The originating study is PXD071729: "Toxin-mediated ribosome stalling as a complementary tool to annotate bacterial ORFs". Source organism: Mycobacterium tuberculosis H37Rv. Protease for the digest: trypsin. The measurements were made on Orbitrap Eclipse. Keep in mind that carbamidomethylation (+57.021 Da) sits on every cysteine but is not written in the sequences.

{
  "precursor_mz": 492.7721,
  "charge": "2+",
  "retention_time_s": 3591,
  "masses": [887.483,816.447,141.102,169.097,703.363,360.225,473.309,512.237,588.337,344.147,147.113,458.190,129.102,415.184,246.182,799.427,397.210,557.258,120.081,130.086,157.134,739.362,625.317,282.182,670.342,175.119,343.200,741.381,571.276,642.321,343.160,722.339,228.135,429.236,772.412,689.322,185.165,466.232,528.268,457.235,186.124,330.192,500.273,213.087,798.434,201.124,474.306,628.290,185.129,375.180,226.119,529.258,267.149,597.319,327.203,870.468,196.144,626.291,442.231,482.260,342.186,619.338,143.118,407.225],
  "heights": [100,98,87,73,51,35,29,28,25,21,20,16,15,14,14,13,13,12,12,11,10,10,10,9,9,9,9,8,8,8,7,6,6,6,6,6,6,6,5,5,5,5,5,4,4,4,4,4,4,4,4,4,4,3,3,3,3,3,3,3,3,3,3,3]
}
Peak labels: y1 +K at 147.113; y2 +V at 246.182; y3 +N at 360.225; y4 +I at 473.309; y5 +D at 588.337; y6 +D at 703.363; y7 +L at 816.447; y8 +A at 887.483; b2 +PA at 169.097; b3 +L at 282.182; b4 +D at 397.210; b5 +D at 512.237; b6 +I at 625.317; b7 +N at 739.362; y1-H2O at 129.102; y1-NH3 at 130.086; y3-NH3 at 343.200; y7-H2O at 798.434; y7-NH3 at 799.427; b7-NH3 at 722.339; a2 at 141.102; int(AL-CO) at 157.134; int(AL) at 185.129; int(IN) at 228.135; int(INV) at 327.203; int(DIN) at 343.160; int(LDD) at 344.147; int(ALDD) at 415.184; int(DINV) at 442.231; int(DDIN) at 458.190
Candidate: PALDDINVK
Confidence: high, 99%
Competing matches: none
Mass error: +0.9 ppm; Explained intensity: 81%; Protein: Cell division ATP-binding protein FtsE (ftsE, O05779); Location: 18-26; Taxon: Mycobacterium tuberculosis; Stretches of unproven order: none